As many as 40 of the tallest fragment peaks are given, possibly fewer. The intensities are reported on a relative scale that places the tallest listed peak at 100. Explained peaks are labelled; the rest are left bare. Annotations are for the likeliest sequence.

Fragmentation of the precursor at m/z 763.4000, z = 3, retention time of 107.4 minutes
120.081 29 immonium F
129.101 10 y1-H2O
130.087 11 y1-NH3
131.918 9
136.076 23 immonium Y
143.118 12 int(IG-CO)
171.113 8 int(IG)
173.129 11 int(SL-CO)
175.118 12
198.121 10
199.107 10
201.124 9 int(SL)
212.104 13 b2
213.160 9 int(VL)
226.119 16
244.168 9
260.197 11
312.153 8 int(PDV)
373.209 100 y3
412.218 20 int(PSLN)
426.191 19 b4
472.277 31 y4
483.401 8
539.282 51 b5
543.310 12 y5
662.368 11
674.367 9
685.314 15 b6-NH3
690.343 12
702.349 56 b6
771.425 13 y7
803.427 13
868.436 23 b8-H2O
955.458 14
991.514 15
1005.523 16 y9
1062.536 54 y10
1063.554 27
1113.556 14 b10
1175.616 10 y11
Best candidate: NPDVLYPSLNIGSFDLAVPEK
Posterior probability: 0.99
Mods: none
Calculated monoisotopic mass: 2287.1736 Da
Precursor mass error: +2.0 ppm
Intensity explained: 76%
Cleavages seen: 11 of 20
Observed mass: 2287.178 Da
Residues the ladder does not order: N1-P2, D3-V4, P7-N10, S13-F14, D15-L16, P19-K21

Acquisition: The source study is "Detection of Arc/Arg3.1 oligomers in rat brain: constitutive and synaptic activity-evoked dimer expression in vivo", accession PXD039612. Species: Rattus norvegicus. Proteins were proteolysed with trypsin. Fragmentation: HCD; instrument: Orbitrap Exploris 480.